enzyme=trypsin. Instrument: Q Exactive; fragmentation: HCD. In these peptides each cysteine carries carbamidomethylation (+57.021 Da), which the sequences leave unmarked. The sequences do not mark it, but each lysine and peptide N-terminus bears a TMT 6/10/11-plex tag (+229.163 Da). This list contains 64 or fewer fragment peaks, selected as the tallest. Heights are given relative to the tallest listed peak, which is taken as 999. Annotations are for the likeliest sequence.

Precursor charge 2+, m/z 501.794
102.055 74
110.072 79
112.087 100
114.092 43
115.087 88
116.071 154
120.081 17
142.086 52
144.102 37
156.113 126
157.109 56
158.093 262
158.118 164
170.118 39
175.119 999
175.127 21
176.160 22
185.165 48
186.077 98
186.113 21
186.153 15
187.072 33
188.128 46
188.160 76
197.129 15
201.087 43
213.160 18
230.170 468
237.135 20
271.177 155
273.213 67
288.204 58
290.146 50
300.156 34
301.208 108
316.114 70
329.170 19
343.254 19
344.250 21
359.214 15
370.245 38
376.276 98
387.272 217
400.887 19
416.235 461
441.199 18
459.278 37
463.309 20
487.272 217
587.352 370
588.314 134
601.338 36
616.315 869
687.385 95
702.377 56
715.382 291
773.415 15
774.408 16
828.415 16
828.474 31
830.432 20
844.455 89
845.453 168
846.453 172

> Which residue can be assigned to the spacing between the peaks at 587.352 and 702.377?
Observed 115.025, residue mass 115.027, matched to aspartate (D).

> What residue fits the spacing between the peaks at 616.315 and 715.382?
The residue mass of valine (V) is 99.068, which matches the gap of 99.067.

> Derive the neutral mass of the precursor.
The expression (m/z − 1.00728) × 2 evaluates to 1001.573 Da.

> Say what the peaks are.
175.119 y1; 288.204 y2; 387.272 y3; 587.352 y5; 702.377 y6; 301.208 b1; 416.235 b2; 487.272 b3; 616.315 b4; 715.382 b5; 828.474 b6; 157.109 y1-H2O; 158.093 y1-NH3; 271.177 y2-NH3; 370.245 y3-NH3; 273.213 a1; 459.278 a3; 687.385 a5; 185.165 VL-CO internal; 187.072 DA internal; 201.087 AE internal; 213.160 VL internal; 300.156 AEV internal; 316.114 DAE internal; 102.055 imm(E); 112.087 imm(R-NH3); 230.170 whole tag

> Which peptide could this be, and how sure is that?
{"ADAEVLR": "99%"}